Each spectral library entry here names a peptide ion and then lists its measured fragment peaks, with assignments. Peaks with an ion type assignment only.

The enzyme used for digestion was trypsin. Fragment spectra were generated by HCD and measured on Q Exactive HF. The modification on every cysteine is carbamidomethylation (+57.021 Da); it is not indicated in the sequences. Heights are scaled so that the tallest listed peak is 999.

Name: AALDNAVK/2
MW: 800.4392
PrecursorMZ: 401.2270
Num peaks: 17
129.1024 270 y1-H2O
130.0861 176 y1-NH3
143.0816 399 b2
147.1127 261 y1
228.1693 35 a3
246.1810 270 y2
285.1552 129 internal-NAV
301.1141 452 internal-DNA
317.2180 153 y3
343.1606 201 internal-LDN
414.1966 385 internal-ALDN
431.2611 349 y4
485.2332 69 b5
529.2603 60 y5-NH3
546.2875 773 y5
659.3713 999 y6
730.4098 293 y7
Match probability: 0.99

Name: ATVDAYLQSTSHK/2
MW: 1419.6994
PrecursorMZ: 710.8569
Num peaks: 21
136.0756 223 Y immonium
145.0970 209 a2
147.1124 237 y1
173.0921 373 b2
225.0979 197 internal-SH
254.1487 301 b3-H2O
284.1712 259 y2
316.1495 267 internal-TVD
369.1782 208 b4-H2O
440.2124 179 b5-H2O
472.2476 167 y4
482.2503 150 y8^2
559.2831 710 y5
670.3177 445 y6-NH3
687.3463 477 y6
800.4286 999 y7
932.4520 301 b9-NH3
963.4897 886 y8
1034.5161 536 y9
1149.5568 852 y10
1248.6187 256 y11
Match probability: 0.99